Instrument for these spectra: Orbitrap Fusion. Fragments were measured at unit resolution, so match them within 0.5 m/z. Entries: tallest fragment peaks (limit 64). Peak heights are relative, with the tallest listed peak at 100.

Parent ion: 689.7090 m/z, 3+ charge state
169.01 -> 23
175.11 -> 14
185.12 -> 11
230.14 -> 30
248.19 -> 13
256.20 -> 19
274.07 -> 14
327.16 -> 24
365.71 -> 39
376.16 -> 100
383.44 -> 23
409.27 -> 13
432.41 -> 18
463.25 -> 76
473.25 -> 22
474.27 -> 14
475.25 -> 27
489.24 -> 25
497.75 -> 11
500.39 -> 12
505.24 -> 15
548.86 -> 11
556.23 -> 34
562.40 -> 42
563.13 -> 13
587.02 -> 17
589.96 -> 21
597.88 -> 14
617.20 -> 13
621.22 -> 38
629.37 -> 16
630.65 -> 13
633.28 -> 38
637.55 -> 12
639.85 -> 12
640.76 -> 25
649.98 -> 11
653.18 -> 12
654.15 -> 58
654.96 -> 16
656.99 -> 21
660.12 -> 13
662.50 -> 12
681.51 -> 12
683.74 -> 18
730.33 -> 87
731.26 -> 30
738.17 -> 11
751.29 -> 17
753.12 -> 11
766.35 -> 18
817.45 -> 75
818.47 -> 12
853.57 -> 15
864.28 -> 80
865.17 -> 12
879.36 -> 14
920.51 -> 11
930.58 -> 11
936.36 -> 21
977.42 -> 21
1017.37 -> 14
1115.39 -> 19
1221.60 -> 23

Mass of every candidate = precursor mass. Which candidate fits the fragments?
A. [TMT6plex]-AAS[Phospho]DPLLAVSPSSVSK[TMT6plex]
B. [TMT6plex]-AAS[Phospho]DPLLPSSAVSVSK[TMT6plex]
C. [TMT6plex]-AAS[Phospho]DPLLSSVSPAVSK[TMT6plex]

[TMT6plex]-AAS[Phospho]DPLLSSVSPAVSK[TMT6plex] (C).

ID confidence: 99%
Peak identities: y1 (376.16) | y2 (463.25) | y3 (562.40) | y4 (633.28) | y5 (730.33) | y5++ (365.71) | y6 (817.45) | y6++ (409.27) | b4 (654.15) | b5 (751.29) | b6 (864.28) | b7 (977.42) | y11-H2O++ (649.98) | b4-H3PO4 (556.23) | b5-H3PO4 (653.18) | b6-H3PO4 (766.35) | b7-H3PO4 (879.36) | p-H3PO4+++ (656.99) | p-H2O+++ (683.74) | b4 isotope (654.96) | y5 isotope (731.26) | y6 isotope (818.47) | b6 isotope (865.17)